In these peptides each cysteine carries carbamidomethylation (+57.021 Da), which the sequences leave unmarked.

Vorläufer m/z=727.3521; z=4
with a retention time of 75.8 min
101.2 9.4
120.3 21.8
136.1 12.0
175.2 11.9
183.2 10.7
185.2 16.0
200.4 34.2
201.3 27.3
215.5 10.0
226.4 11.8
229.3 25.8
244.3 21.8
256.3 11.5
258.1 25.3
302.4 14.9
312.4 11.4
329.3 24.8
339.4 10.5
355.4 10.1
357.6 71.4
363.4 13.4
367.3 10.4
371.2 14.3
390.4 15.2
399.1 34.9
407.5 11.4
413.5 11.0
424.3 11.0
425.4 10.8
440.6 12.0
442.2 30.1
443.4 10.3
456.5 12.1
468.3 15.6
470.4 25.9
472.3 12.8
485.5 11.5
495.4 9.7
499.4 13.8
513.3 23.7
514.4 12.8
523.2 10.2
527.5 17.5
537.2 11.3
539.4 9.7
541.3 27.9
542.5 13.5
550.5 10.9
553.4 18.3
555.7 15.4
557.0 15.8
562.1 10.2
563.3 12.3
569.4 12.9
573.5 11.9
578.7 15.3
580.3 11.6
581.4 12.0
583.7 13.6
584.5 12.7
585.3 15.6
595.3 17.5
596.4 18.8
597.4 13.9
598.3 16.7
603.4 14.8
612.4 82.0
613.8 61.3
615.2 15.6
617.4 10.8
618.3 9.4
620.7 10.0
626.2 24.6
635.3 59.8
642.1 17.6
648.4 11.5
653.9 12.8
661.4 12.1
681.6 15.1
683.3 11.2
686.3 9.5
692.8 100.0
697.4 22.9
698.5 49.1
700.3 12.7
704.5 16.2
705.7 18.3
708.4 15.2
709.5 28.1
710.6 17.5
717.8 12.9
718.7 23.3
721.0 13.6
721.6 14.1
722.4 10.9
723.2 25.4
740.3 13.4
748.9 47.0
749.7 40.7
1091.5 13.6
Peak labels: 175.2: y1; 390.4: y3; 603.4: y5; 692.8: y11(2+); 748.9: y12(2+); 229.3: b2; 357.6: b3; 470.4: b4; 541.3: b5; 612.4: b6; 399.1: b8(2+); 329.3: a3; 136.1: Y immonium; 542.5: b5 iso1
Top hit: VEQIAAIAQELN[Deamidated]ELDYYDSHNVNTR
Reliability: 15%
Also possible: VEQIAAIAQELNELDYYDSHN[Deamidated]VNTR - 15%; VEQIAAIAQ[Deamidated]ELNELDYYDSHNVNTR - 15%
The site of the modification is ambiguous.
Observed mass: 2905.379 Da

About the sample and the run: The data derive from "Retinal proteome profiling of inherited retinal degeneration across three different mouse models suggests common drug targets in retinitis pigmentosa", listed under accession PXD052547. Organism: Mus musculus. The sample: material: retina; genotype: RhoP23H/WT heterozygous; health: retinitis pigmentosa model (autosomal dominant). Digestion protease: trypsin. Acquired on Orbitrap Fusion Lumos with HCD. Fragment masses are of low resolution, good to about 0.5 m/z.